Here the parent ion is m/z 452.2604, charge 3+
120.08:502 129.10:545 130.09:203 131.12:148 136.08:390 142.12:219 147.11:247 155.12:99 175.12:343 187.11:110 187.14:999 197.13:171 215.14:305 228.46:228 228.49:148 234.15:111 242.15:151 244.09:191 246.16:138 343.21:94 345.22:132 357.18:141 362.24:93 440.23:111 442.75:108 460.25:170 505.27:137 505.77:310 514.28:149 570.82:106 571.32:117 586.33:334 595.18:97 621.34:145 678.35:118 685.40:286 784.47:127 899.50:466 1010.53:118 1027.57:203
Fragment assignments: 147.11 (y1 +K), 362.24 (y3 +SK), 586.33 (y5 +SH), 685.40 (y6 +V), 343.21 (y6++), 784.47 (y7 +V), 899.50 (y8 +D), 1027.57 (y9 +Q), 514.28 (y9++), 570.82 (y10++ +L), 621.34 (y11++ +T), 215.14 (b2 +IT), 129.10 (y1-H2O), 130.09 (y1-NH3), 1010.53 (y9-NH3), 505.27 (y9-H2O++), 505.77 (y9-NH3++), 197.13 (b2-H2O), 187.14 (a2), 187.11 (internal-VS), 242.15 (internal-LQ), 244.09 (internal-QD), 357.18 (internal-LQD), 571.32 (y10++ iso1)
Best match: ITLQDVVSHSKK
Confidence: confident, 99%
Alternative assignments: n/a
Calculated monoisotopic mass: 1353.7616 Da | Precursor error: -1.7 ppm | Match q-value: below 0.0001 | Taxon: Homo sapiens | Precursor neutral mass: 1353.759 Da | Stretches of unproven order: S8-H9, S10-K11

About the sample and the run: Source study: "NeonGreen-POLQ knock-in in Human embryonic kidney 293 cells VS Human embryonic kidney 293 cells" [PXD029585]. The sample originates from Homo sapiens. Experimental condition: strain: HEK-293T; material: nuclear extract; extract: mNeonGreen-Trap immunoprecipitation. The protease used was trypsin. The measurements used Orbitrap Exploris 480 as the mass spectrometer and HCD for fragmentation.